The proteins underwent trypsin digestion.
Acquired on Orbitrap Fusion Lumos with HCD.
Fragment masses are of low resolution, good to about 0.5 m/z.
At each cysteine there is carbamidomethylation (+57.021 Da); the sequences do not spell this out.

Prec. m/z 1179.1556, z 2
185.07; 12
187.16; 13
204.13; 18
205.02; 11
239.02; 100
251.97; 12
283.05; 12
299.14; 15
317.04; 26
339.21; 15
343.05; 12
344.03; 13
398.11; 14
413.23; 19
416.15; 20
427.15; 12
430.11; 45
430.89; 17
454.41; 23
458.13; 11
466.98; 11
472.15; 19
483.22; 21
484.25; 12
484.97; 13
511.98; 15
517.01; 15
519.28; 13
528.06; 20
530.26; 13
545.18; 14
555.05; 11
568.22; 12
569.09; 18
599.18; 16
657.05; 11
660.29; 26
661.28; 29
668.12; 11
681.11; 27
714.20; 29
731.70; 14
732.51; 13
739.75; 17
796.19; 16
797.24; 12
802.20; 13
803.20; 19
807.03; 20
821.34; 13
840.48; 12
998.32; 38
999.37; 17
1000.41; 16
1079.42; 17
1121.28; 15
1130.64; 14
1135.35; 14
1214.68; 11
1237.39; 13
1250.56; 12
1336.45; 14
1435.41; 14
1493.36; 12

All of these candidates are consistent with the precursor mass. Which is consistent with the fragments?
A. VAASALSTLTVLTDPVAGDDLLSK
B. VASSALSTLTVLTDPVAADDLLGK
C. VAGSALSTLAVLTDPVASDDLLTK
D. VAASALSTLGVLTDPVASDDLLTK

B; VASSALSTLTVLTDPVAADDLLGK. For the b and y ions, the match counts are 0 for A, 12 for B, 0 for C and 0 for D.

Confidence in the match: almost certain
Interpreted peaks:
204.13,y(2)
430.11,y(4)
545.18,y(5)
660.29,y(6)
802.20,y(8)
998.32,y(10)
1214.68,y(12)
416.15,b(5)
299.14,y(3)-H2O
413.23,y(4)-NH3
398.11,b(5)-H2O
317.04,y(3) or a(4)
714.20,y(7)-NH3 or y(14)++
999.37,y(10) 13C